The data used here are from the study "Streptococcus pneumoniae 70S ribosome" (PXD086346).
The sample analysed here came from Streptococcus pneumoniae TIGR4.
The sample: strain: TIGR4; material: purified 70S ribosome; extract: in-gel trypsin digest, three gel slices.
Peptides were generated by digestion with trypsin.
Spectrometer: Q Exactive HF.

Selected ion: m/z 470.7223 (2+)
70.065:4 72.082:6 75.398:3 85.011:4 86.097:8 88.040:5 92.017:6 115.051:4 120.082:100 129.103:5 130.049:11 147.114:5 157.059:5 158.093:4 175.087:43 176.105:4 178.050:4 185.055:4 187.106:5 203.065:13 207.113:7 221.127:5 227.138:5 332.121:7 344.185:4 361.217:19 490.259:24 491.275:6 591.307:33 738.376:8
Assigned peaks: y3 +SVR (361.217), y4 +E (490.259), y5 +T (591.307), y6 +F (738.376), b2 +DS (203.065), y1-NH3 (158.093), b2-H2O (185.055), b3-H2O (332.121), a1 (88.040), internal SV (187.106), imm V (72.082), imm F (120.082)
Sequences that fit:
#1 DSFTESVR | 99%
Modifications: none
Chemical formula: C39H61N11O16
Calculated monoisotopic mass: 939.4298 Da
Precursor error: +0.3 ppm
Share of listed intensity explained: 63%
Residues the ladder does not order: D1-S2, S6-R8